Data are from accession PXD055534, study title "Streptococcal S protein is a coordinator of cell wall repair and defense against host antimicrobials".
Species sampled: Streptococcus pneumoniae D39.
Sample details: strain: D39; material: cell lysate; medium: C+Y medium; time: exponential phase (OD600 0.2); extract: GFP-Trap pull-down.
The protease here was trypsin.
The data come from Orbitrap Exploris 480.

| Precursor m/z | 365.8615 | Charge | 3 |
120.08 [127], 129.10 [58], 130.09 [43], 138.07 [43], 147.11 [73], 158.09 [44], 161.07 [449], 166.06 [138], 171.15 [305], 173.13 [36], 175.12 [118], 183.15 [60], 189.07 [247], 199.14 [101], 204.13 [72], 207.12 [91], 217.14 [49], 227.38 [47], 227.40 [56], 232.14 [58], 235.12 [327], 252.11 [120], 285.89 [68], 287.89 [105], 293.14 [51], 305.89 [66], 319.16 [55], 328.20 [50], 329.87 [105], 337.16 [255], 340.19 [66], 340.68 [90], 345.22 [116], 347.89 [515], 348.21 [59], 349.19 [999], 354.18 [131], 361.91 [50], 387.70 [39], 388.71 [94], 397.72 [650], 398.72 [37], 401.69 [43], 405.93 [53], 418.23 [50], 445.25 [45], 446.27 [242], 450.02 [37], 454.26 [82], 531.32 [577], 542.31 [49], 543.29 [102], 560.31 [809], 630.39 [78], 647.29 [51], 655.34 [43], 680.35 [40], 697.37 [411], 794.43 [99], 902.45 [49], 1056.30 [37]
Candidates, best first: {"GMLPHNTLGR": 0.99}
Mods: none | Chemical formula: C46H78N16O13S | Calculated monoisotopic mass: 1094.5655 Da | Mass error: -2.6 ppm | Explained intensity: 59% | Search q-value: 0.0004 | From protein: Large ribosomal subunit protein uL13 (rplM, A0A0H2ZMT8) | Residues: 109-118 | Organism: Streptococcus pneumoniae | Residues whose order the peaks leave open: G1-M2
Peaks accounted for: {"y_1-NH3+": 158.09, "a_2+": 161.07, "y_1+": 175.12, "b_2+": 189.07, "internal PH-CO": 207.12, "y_2+": 232.14, "internal PH": 235.12, "internal HN": 252.11, "y_3-NH3+": 328.20, "y_6-H2O++": 340.19, "y_6-NH3++": 340.68, "y_3+": 345.22, "y_6++": 349.19, "y_7-H2O++": 388.71, "y_7++": 397.72, "y_8-H2O++": 445.25, "y_4+": 446.27, "y_8++": 454.26, "y_5-H2O+": 542.31, "y_5-NH3+": 543.29, "y_5+": 560.31, "y_6-NH3+": 680.35, "y_6+": 697.37, "y_7+": 794.43}